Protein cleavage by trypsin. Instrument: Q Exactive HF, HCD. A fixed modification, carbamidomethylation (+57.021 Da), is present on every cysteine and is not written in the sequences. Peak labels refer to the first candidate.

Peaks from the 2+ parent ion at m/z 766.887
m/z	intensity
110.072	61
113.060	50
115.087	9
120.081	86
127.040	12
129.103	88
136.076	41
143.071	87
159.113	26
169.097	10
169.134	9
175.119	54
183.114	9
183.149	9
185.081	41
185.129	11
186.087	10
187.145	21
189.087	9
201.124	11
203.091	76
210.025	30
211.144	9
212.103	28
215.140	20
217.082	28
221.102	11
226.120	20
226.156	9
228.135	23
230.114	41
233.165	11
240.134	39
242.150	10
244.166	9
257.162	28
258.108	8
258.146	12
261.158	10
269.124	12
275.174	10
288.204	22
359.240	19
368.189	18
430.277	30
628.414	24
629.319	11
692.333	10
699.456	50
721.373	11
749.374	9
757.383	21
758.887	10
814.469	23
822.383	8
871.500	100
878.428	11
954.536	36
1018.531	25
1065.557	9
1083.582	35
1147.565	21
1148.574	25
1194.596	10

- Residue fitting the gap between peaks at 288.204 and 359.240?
  Here the gap is 71.036, a match for alanine (A) with its residue mass of 71.037.

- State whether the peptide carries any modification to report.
  Yes (oxidation on M6).

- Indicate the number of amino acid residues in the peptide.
  The peptide has 15 residues.

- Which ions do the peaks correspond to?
  175.119,y1 +R
288.204,y2 +L
359.240,y3 +A
430.277,y4 +A
628.414,y6 +VV
699.456,y7 +A
814.469,y8 +D
871.500,y9 +G
1018.531,y10 +M(ox)
1147.565,y11 +E
258.146,b3 +VGT
954.536,y10-CH4SO
1083.582,y11-CH4SO
629.319,y12-H2O²⁺
240.134,b3-H2O
368.189,b4-H2O
129.103,a2
242.150,VAA internal
1148.574,y11 13C

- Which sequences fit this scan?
  VGTQEM(ox)GDAVVAALR 0.99